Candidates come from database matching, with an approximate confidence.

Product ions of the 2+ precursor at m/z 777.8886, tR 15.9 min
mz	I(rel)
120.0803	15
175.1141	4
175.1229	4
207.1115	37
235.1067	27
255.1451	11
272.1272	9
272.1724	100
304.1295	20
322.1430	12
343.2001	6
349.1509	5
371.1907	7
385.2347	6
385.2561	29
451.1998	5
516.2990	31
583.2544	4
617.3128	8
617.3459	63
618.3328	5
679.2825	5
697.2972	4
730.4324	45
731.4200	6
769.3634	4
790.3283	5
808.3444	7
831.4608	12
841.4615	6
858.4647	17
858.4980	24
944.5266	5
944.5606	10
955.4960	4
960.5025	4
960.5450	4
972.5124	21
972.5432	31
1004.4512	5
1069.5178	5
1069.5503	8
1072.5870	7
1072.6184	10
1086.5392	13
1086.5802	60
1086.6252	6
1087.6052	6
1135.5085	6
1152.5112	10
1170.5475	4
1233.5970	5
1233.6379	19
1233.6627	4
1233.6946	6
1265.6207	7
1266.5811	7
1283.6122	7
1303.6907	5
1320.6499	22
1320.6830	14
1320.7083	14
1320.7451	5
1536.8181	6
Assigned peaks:
y1	175.1229
y2	272.1724
y3	385.2561
y4	516.2990
y5	617.3459
y6	730.4324
y7	858.4980
y8	972.5432
y9	1086.5802
y10	1233.6379
y11	1320.6830
b2	235.1067
b3	322.1430
b5	583.2544
b6	697.2972
b10	1170.5475
b11	1283.6122
y2-NH3	255.1451
y7-NH3	841.4615
y8-NH3	955.4960
y9-NH3	1069.5503
b3-H2O	304.1295
b4-H2O	451.1998
b6-H2O	679.2825
b7-NH3	808.3444
b10-H2O	1152.5112
b11-H2O	1265.6207
b11-NH3	1266.5811
a2	207.1115
QLT internal	343.2001
SFN internal	349.1509
immonium F	120.0803
Likeliest peptide: SFSFNNQLTMIPR
Reliability: very strong, 99%
Monoisotopic mass: 1553.7660 Da | Share of listed intensity explained: 72% | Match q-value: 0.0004 | Precursor neutral mass: 1553.763 Da | Order not shown by the fragments: S1-F2

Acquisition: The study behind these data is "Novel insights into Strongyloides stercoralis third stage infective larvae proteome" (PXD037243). The sample analysed here came from Strongyloides stercoralis. The study characterises the proteome of Strongyloides stercoralis infective third-stage larvae (iL3) cultured from the stool of an infected person. Identified proteins were annotated by GO and InterPro terms and screened for low homology and predicted B-cell epitopes to propose serodiagnostic candidates. There is no comparison between conditions. 10,000 iL3 lysed in RapiGest/TEAB with sonication; reduced (TCEP), alkylated (iodoacetamide), trypsin-digested, C18 cleanup. Micro-LC (Halo C18) and nano-LC (PepMap C18) with TripleTOF 5600+ DDA; searched with ProteinPilot/Mascot against S. stercoralis UniProt. Sample details: material: infective third-stage larvae (iL3); time: 3 days agar plate culture; extract: RapiGest SF in TEAB lysate, tryptic digest. Cleaved with trypsin. MS instrument: TripleTOF 5600.